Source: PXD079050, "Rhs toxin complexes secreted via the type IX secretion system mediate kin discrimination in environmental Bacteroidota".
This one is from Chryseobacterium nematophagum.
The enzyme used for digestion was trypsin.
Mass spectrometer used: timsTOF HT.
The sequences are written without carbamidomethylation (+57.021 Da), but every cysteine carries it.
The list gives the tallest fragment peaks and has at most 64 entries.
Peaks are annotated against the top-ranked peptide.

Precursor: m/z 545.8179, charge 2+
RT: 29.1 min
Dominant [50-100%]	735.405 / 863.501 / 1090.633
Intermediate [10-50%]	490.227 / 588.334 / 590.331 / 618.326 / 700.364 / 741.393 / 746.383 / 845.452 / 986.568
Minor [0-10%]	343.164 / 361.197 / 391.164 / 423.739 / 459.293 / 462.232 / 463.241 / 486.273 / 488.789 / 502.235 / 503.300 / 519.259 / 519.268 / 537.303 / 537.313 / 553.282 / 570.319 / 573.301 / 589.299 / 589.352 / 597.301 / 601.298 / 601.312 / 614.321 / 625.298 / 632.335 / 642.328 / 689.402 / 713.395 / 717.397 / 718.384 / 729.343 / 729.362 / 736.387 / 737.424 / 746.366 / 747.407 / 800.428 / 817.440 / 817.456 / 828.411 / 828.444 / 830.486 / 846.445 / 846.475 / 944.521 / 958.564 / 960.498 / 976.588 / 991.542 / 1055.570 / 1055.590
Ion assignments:
- 343.16: internal ENV
- 391.16: internal FEN
- 423.74: y7-17^2
- 459.29: y4
- 486.27: b4-17
- 490.23: internal FENV
- 503.30: b4
- 519.26: internal KFEN
- 537.30: precursor-17^2
- 570.32: y5-18
- 588.33: y5
- 632.34: b5
- 717.40: y6-18
- 718.38: y6-17
- 729.36: b6-17
- 735.41: y6
- 746.38: b6
- 817.46: a7
- 845.45: b7
- 846.48: y7-17
- 863.50: y7
- 944.52: b8
- 958.56: y8-18
- 976.59: y8
- 1090.63: precursor
Leading candidate: NLKFENVVK - very strong
Mods: none
Chemical formula: C50H83N13O14
Theoretical neutral mass: 1089.6182 Da
Precursor mass error: +2.8 ppm
Backbone bonds with an ion: 8 of 8
Precursor neutral mass: 1089.621 Da